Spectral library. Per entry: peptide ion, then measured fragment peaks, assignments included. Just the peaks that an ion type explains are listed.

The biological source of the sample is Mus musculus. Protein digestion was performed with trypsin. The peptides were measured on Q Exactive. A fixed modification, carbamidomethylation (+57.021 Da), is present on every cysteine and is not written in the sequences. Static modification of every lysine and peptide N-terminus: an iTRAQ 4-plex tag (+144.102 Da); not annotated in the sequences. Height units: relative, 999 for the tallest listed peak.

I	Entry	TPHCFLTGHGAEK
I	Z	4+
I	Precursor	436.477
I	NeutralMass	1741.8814
110.07=999 [immonium H]; 120.08=165 [immonium F];
133.04=233 [immonium C(cam)]; 145.11=316 [cleaved tag];
167.09=72 [int GH-CO]; 195.09=97 [int GH];
207.12=167 [int PH-CO]; 218.16=56 [a1];
235.12=58 [int PH]; 240.64=109 [b3²⁺];
246.16=108 [b1]; 280.11=216 [int CF-CO];
291.21=675 [y1]; 308.11=70 [int CF];
320.65=308 [b4²⁺]; 343.19=174 [y5²⁺];
394.19=155 [b5²⁺]; 402.25=147 [y2-H2O];
420.26=198 [y2]; 422.23=64 [y7²⁺];
452.27=93 [a3]; 480.27=198 [b3];
491.29=155 [y3]; 492.25=78 [b7-H2O²⁺];
529.77=52 [b8²⁺]; 548.32=602 [y4];
685.38=55 [y5]; 742.40=68 [y6];
843.45=65 [y7]
Est. probability: 99%